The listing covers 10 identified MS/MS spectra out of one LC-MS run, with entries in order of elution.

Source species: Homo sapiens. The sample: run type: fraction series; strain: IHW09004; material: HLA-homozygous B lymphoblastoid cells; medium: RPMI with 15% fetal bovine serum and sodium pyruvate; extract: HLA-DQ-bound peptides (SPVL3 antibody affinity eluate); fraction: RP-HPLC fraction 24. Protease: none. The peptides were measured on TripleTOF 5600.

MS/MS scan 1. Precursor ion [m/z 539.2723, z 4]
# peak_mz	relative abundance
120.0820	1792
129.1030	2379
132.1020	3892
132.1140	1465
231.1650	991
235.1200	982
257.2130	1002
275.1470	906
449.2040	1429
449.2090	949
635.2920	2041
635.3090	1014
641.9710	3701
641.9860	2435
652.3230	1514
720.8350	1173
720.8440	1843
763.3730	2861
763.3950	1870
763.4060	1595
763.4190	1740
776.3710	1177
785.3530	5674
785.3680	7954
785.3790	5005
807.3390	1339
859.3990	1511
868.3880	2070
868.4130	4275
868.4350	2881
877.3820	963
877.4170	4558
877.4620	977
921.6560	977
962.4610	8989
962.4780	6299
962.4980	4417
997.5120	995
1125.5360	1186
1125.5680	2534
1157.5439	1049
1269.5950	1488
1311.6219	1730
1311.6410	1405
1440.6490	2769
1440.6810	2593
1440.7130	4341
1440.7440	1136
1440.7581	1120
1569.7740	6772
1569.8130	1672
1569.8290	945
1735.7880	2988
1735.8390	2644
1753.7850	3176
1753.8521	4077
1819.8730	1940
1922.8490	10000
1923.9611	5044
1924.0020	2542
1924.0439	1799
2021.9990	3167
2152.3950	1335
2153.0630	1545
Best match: RYEWKPHGAWEEPSLGVL
Reliability: very strong, 99%
Mods: none | Intensity explained: 41% | Protein's organism: Homo sapiens | Residues the ladder does not order: R1-E3, P6-H7, G8-A9, P13-S14, L15-G16
Assignments: 962.4610 is b(16)(2+) | 785.3680 is b(12)(2+) | 1569.7740 is b(12) | 1923.9611 is b(16) | 877.4170 is b(14)(2+) | 868.4130 is b(14)-H2O(2+) | 132.1020 is y(1) | 641.9710 is b(16)(3+) | 1753.7850 is b(14) | 1735.7880 is b(14)-H2O | 1440.6810 is b(11) | 1125.5680 is b(9) | 635.2920 is b(4) | 763.3950 is b(5) | 720.8440 is b(11)(2+) | 1311.6410 is b(10) | 776.3710 is b(12)-H2O(2+) | 1157.5439 is y(11) | 997.5120 is b(7) | 231.1650 is y(2) | 235.1200 is int PH | 449.2090 is b(3)

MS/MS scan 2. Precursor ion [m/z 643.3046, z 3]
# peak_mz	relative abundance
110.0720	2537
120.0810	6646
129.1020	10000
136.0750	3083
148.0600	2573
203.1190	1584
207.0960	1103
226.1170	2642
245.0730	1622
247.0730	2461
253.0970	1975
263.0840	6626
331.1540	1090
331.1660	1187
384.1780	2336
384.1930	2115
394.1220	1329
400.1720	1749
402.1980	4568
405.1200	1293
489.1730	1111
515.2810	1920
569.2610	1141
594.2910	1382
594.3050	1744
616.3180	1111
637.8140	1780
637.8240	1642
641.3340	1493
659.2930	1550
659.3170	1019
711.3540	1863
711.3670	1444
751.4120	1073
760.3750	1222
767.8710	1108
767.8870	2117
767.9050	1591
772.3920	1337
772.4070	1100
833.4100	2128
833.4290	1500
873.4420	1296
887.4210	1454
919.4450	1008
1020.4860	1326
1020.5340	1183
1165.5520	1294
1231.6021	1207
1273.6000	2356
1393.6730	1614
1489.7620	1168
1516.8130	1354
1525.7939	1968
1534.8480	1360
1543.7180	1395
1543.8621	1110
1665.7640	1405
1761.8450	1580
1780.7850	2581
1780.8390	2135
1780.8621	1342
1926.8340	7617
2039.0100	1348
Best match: SDKALTFMKDHFLMDE
Reliability: very strong, 99%
Mods: none | Intensity explained: 33% | Protein's organism: Homo sapiens | Residues the ladder does not order: S1-K3, F7-H11
Assignments: 120.0810 is immonium F | 263.0840 is y(2) | 402.1980 is b(4) | 148.0600 is y(1) | 110.0720 is immonium H | 1780.8390 is b(15) | 833.4100 is b(14)(2+) | 767.8870 is b(13)(2+) | 384.1930 is b(4)-H2O | 515.2810 is b(5) | 711.3540 is b(12)(2+) | 637.8140 is b(11)(2+) | 245.0730 is y(2)-H2O | 394.1220 is y(3) | 331.1660 is b(3) | 616.3180 is b(6)

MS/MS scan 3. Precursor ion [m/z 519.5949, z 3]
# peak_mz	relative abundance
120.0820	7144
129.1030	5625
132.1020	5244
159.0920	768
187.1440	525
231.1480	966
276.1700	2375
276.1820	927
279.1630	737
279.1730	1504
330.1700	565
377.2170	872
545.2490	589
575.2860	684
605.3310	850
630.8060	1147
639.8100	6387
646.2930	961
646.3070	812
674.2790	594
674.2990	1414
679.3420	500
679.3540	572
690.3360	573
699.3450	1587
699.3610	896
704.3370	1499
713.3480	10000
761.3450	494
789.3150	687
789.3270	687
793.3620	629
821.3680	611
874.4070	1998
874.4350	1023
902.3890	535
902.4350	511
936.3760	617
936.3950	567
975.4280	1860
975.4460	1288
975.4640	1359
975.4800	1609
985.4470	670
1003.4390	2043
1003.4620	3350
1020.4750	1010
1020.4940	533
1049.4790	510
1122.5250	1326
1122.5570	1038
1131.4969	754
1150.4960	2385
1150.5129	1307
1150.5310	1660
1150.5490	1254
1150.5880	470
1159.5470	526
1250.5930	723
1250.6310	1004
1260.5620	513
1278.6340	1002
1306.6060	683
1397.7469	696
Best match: FKTLDSWRDEFL
Reliability: very strong, 99%
Mods: none | Intensity explained: 45% | Protein's organism: Homo sapiens | Residues the ladder does not order: F1-K2, L4-D5, S6-W7, R8-D9
Assignments: 713.3480 is b(11)(2+) | 120.0820 is immonium F | 639.8100 is b(10)(2+) | 132.1020 is y(1) | 276.1700 is b(2) | 279.1730 is y(2) | 704.3370 is b(11)-H2O(2+) | 630.8060 is b(10)-H2O(2+) | 1250.6310 is a(10) | 1278.6340 is b(10) | 377.2170 is b(3) | 605.3310 is b(5) | 159.0920 is immonium W | 575.2860 is b(9)(2+) | 545.2490 is int DSWR | 330.1700 is int TLD | 1049.4790 is y(8)-H2O | 679.3420 is y(5)

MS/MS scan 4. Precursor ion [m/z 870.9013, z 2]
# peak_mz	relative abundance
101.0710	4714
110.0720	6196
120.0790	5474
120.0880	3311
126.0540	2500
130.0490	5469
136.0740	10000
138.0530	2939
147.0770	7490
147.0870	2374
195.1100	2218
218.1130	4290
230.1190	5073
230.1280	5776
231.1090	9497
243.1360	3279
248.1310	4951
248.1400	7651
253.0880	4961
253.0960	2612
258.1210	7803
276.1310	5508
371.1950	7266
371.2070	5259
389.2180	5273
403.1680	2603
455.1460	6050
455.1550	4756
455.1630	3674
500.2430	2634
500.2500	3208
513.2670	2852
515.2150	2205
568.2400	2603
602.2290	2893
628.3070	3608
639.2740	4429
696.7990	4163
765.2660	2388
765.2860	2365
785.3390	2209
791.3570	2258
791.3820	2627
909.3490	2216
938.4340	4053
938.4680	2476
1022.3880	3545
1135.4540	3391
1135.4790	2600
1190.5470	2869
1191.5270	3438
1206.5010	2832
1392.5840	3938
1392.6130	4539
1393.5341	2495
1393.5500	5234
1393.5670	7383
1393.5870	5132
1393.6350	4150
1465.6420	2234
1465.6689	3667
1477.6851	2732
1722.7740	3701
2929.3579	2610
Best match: QFLEQYFHDSDLAQ
Reliability: strong, 90%
Mods: none | Intensity explained: 54% | Protein's organism: Homo sapiens | Residues the ladder does not order: Q1-F2, E4-F7, H8-L12
Assignments: 136.0740 is immonium Y | 258.1210 is b(2)-H2O | 248.1400 is a(2) | 147.0770 is y(1) | 1393.5670 is b(11)-NH3 | 371.1950 is int LEQ | 110.0720 is immonium H | 276.1310 is b(2) | 120.0790 is immonium F | 130.0490 is y(1)-NH3 | 389.2180 is b(3) | 371.2070 is b(3)-H2O | 455.1550 is int HDSD | 101.0710 is a(1) | 639.2740 is b(10)-H2O(2+) | 218.1130 is y(2) | 696.7990 is b(11)-H2O(2+) | 938.4340 is b(7)-H2O | 1392.5840 is b(11)-H2O | 1465.6689 is y(12) | 628.3070 is b(5)-H2O | 1191.5270 is b(9)-NH3 | 243.1360 is int LE | 500.2500 is b(4)-H2O | 1190.5470 is b(9)-H2O | 1206.5010 is y(10)-NH3 | 791.3820 is b(6)-H2O | 253.0960 is int HD | 568.2400 is int EQYF | 785.3390 is y(7)

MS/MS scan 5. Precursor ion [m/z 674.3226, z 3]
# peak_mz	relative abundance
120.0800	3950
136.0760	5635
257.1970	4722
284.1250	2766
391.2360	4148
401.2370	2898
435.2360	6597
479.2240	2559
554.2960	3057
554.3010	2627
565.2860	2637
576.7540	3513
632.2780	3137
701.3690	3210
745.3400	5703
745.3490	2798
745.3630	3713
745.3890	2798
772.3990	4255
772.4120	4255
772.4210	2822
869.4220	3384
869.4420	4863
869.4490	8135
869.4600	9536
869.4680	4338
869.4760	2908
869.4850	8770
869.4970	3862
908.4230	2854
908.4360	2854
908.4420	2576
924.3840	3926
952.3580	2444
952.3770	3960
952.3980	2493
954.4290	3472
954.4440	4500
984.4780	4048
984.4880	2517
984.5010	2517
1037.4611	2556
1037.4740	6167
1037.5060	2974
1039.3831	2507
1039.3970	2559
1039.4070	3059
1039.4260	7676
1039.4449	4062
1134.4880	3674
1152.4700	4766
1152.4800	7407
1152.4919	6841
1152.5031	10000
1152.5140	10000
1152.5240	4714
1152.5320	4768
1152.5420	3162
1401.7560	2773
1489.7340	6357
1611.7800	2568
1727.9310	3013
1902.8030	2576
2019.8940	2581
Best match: ISWRSDYEDPAFYMLK
Reliability: very strong, 99%
Mods: none | Intensity explained: 29% | Protein's organism: Homo sapiens | Residues the ladder does not order: S2-D6, M14-K16
Assignments: 869.4600 is y(7) | 1152.4919 is b(9) | 435.2360 is y(7)(2+) | 1037.4740 is b(8) | 136.0760 is immonium Y | 772.4120 is y(6) | 391.2360 is y(3) | 120.0800 is immonium F | 745.3630 is b(6) | 1134.4880 is b(9)-H2O | 576.7540 is b(9)(2+) | 954.4290 is y(15)(2+) | 701.3690 is y(5) | 908.4230 is b(7) | 284.1250 is int DPA | 554.3010 is y(4) | 479.2240 is int PAFY | 984.4880 is y(8)

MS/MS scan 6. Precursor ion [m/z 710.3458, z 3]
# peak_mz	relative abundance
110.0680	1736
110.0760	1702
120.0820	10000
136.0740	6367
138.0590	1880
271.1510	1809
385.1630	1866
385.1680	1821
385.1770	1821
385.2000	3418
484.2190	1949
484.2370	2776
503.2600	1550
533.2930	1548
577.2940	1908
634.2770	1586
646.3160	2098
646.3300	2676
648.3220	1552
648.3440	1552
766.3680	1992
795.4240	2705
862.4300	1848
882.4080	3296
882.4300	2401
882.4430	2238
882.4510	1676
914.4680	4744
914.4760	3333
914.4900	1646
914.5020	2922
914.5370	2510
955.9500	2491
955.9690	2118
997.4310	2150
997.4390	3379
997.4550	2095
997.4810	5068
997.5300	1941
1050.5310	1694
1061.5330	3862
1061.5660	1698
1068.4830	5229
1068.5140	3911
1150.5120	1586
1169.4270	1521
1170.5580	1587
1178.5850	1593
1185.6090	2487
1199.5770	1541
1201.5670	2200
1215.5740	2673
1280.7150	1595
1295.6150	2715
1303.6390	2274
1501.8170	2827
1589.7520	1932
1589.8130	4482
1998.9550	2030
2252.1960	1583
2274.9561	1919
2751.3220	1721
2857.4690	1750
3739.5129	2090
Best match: APVPTGEVYFADSFDRGTLS
Reliability: strong, 90%
Mods: none | Intensity explained: 32% | Protein's organism: Homo sapiens | Residues the ladder does not order: A1-Y9, R16-T18, L19-S20
Assignments: 120.0820 is immonium F | 136.0740 is immonium Y | 1068.4830 is y(10) | 914.4680 is b(9) | 1061.5330 is b(10) | 484.2370 is int PTGEV | 795.4240 is y(7) | 1215.5740 is y(11) | 955.9500 is b(18)(2+) | 882.4300 is y(8) | 997.4550 is y(9) | 1589.7520 is y(14)-NH3 | 385.1680 is int PTGE | 648.3220 is y(6) | 533.2930 is y(5)

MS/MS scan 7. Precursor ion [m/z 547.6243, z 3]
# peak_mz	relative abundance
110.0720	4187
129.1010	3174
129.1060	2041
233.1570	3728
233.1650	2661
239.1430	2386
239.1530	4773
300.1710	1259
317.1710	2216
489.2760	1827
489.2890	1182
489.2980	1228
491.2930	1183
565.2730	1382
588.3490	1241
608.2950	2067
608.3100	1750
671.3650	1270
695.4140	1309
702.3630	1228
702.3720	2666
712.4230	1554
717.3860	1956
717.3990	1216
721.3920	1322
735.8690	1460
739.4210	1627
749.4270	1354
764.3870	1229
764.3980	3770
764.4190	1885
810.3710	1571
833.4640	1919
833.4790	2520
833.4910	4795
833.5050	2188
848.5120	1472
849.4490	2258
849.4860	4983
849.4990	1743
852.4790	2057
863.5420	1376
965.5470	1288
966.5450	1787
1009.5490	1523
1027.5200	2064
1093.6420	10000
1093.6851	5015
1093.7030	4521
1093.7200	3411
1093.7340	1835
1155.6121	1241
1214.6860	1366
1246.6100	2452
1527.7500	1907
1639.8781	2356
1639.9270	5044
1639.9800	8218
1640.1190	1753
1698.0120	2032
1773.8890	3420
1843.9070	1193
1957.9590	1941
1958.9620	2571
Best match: LGESVKYFLDNLDK
Reliability: strong, 90%
Mods: none | Intensity explained: 10% | Protein's organism: Homo sapiens | Residues the ladder does not order: S4-V5, Y7-F8, L9-D10, N11-K14
Assignments: 129.1010 is y(1)-H2O | 1027.5200 is y(8) | 717.3860 is y(6) | 1527.7500 is y(13) | 489.2760 is y(4) | 735.8690 is y(12)(2+) | 671.3650 is y(11)(2+) | 1155.6121 is y(9) | 764.3870 is y(13)(2+)

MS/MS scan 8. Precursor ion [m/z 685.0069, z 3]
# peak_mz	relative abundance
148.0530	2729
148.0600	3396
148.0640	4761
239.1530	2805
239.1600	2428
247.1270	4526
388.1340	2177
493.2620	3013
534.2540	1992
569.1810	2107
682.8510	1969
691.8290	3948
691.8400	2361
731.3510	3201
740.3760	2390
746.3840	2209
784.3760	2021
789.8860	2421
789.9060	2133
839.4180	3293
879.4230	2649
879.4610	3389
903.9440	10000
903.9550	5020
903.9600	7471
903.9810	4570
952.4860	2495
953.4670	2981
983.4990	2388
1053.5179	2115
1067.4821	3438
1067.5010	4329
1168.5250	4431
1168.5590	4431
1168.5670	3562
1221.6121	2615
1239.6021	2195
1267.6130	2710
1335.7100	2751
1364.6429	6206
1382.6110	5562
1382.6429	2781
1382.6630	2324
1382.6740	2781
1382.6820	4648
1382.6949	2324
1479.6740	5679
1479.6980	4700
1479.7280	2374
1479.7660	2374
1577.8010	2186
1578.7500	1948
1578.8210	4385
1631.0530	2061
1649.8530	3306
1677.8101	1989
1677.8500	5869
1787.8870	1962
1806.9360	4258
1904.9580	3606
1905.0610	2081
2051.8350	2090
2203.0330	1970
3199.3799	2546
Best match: VDTPWLRDFHDPVVEVE
Reliability: very strong, 99%
Mods: none | Intensity explained: 30% | Protein's organism: Homo sapiens | Residues the ladder does not order: V1-D8, F9-H10
Assignments: 903.9440 is b(15)(2+) | 1364.6429 is b(11)-H2O | 1677.8500 is b(14) | 1479.6980 is b(12) | 247.1270 is y(2) | 691.8290 is b(11)(2+) | 148.0600 is y(1) | 1649.8530 is a(14) | 839.4180 is b(14)(2+) | 731.3510 is b(12)-H2O(2+) | 953.4670 is b(16)(2+) | 1382.6429 is b(11) | 1267.6130 is b(10) | 789.8860 is b(13)(2+) | 983.4990 is b(8) | 1578.7500 is b(13)

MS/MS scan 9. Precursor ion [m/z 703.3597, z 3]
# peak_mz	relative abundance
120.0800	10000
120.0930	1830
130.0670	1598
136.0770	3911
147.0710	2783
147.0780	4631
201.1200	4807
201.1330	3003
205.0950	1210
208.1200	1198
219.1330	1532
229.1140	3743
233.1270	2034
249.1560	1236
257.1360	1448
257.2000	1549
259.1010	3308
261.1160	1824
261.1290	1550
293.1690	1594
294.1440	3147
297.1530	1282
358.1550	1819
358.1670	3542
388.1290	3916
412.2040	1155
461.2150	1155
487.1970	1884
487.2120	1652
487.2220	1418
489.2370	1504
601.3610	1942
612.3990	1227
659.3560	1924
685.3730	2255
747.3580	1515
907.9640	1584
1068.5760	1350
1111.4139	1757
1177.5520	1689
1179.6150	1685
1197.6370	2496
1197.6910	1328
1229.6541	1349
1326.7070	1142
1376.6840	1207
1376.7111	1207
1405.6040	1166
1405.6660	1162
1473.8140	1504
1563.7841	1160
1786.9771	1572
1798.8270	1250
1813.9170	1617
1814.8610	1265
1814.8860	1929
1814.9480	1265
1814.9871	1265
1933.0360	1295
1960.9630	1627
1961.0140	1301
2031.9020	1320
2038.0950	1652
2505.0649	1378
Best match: DLEEVKQKVQPYLDEFQ
Reliability: strong, 90%
Mods: none | Intensity explained: 34% | Protein's organism: Bos taurus | Residues the ladder does not order: D1-L2, V5-Q10, P11-E15
Assignments: 120.0800 is immonium F | 201.1200 is a(2) | 147.0780 is y(1) | 136.0770 is immonium Y | 229.1140 is b(2) | 294.1440 is y(2) | 1197.6370 is b(10) | 487.1970 is b(4) | 358.1550 is b(3) | 1179.6150 is b(10)-H2O | 907.9640 is b(15)(2+) | 489.2370 is int PYLD | 1814.9480 is b(15) | 1376.6840 is y(11)-H2O

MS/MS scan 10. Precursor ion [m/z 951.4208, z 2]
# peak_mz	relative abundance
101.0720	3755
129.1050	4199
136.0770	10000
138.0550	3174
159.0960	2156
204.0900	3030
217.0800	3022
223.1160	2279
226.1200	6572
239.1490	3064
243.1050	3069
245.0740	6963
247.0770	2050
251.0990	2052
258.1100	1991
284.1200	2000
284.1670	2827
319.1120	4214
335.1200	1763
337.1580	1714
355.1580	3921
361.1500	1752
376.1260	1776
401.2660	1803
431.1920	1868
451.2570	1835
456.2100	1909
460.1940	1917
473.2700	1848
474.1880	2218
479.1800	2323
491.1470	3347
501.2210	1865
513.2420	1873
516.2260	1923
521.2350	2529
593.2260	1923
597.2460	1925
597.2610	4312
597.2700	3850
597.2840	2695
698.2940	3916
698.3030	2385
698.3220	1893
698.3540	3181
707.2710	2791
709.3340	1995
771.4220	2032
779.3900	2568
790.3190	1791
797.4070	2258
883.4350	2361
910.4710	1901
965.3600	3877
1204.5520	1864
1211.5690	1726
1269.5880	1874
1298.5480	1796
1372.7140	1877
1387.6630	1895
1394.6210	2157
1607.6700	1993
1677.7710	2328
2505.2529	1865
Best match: DEMDLSDWLVTPQESH
Reliability: very strong, 99%
Mods: none | Intensity explained: 29% | Protein's organism: Homo sapiens | Residues the ladder does not order: D1-E2, L5-S6, D7-W8, P12-E14, S15-H16
Assignments: 245.0740 is b(2) | 597.2610 is y(5) | 355.1580 is int PQE | 101.0720 is immonium Q | 491.1470 is b(4) | 243.1050 is y(2) | 217.0800 is a(2) | 597.2840 is y(10)-H2O(2+) | 779.3900 is y(7)-H2O | 698.3030 is y(6) | 797.4070 is y(7) | 1394.6210 is y(12)-NH3 | 456.2100 is int TPQE | 910.4710 is y(8) | 1204.5520 is b(10) | 376.1260 is b(3) | 1211.5690 is y(10)